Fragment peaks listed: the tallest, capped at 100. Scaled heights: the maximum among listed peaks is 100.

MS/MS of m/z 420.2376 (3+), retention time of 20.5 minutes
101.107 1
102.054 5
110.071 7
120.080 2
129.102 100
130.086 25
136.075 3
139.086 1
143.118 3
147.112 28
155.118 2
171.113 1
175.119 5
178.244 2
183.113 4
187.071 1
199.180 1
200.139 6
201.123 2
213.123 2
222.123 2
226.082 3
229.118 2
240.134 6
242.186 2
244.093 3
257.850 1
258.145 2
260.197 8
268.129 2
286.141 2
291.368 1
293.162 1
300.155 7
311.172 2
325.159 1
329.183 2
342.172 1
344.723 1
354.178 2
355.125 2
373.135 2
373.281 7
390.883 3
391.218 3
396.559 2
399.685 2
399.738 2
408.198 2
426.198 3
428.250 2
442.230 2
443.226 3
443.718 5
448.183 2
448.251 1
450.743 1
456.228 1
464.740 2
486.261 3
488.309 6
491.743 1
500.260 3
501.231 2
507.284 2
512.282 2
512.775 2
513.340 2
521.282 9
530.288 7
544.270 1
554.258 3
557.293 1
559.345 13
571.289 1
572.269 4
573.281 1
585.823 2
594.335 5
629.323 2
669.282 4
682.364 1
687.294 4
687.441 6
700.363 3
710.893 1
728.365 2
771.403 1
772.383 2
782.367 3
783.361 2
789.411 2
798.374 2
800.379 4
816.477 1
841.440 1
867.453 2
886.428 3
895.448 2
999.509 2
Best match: AKENEKADLLK
Reliability: near certain
Lower-ranked matches: none found
Modified residues: none
Chemical formula: C54H95N15O19
Theoretical neutral mass: 1257.6929 Da
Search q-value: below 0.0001
Source protein: Uncharacterized protein (CUB97_08005, A0A2D3M5J7)
Protein positions: 505-515
Organism: Prevotella intermedia
Neutral mass: 1257.691 Da
Assigned peaks: 147.112 y1, 260.197 y2, 373.281 y3, 488.309 y4, 559.345 y5, 687.441 y6, 816.477 y7, 530.288 y9++, 594.335 y10++, 396.559 y10+++, 200.139 b2, 329.183 b3, 443.226 b4, 572.269 b5, 700.363 b6, 771.403 b7, 886.428 b8, 443.718 b8++, 999.509 b9, 500.260 b9++, 129.102 y1-H2O, 130.086 y1-NH3, 242.186 y2-H2O, 399.738 y7-H2O++, 521.282 y9-H2O++, 585.823 y10-NH3++, 183.113 b2-NH3, 311.172 b3-H2O, 426.198 b4-NH3, 554.258 b5-H2O, 342.172 b6-NH3++, 491.743 b9-NH3++, 544.270 a5, 300.155 int ADL, 355.125 int ENE-H2O, 373.135 int ENE, 428.250 int KADL, 501.231 int KENE, 101.107 immonium K, 102.054 immonium E

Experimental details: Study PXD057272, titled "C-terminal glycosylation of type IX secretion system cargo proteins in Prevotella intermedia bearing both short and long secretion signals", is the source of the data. The analysed material came from Prevotella intermedia ATCC 25611 = DSM 20706. Recorded for this sample: strain: ATCC 25611; medium: brain-heart infusion and tryptic soy broth with hemin, vitamin K and cysteine; time: 24 h growth. The digestion used trypsin. MS/MS acquired on Orbitrap Fusion Lumos.